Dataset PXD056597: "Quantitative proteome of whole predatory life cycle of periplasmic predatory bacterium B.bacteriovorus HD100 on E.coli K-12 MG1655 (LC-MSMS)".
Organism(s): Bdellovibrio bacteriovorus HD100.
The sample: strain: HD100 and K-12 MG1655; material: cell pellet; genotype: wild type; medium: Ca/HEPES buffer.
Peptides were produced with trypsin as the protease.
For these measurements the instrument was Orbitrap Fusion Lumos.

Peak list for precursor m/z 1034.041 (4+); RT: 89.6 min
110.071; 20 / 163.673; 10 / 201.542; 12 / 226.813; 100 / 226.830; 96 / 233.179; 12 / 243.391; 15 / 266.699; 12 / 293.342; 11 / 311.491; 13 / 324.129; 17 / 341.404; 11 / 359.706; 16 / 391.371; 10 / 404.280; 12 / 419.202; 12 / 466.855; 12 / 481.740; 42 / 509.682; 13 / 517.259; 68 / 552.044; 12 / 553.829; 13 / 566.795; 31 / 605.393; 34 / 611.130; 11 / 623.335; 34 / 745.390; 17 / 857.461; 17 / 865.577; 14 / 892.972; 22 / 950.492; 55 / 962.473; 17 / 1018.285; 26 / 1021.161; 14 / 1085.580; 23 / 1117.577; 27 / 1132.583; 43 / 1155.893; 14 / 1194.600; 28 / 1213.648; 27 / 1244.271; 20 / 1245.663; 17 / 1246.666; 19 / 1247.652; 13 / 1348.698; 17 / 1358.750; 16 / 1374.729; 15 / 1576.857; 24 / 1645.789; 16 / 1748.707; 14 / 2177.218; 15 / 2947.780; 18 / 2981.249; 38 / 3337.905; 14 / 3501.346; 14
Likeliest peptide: (+304.21)-VNAEEDAVILFAHADPFNEPVISHGPFVM(+15.99)NTK(+304.21)
Confidence in the match: very likely
Chemical formula: C175[13C]14H288N42[15N]4O55S
Monoisotopic mass: 4132.1225 Da
Share of listed intensity explained: 33%
Protein: Putative pirin-related protein (Bd0309, Q6MQZ2)
Taxon: Bdellovibrio bacteriovorus
Neutral mass: 4132.135 Da
Peak labels: {"950.492": "b15(2+)", "1132.583": "b8", "1194.600": "b30(3+)", "1213.648": "y8", "1117.577": "y17(2+)", "1576.857": "b12", "1085.580": "y17-CH4SO(2+)", "892.972": "b14(2+)", "110.071": "immonium H", "1246.666": "b9+i", "857.461": "b13(2+)", "745.390": "y17(3+)", "962.473": "b6", "324.129": "int HAD", "1348.698": "b22(2+)", "1245.663": "b9", "1358.750": "b10", "404.280": "b1"}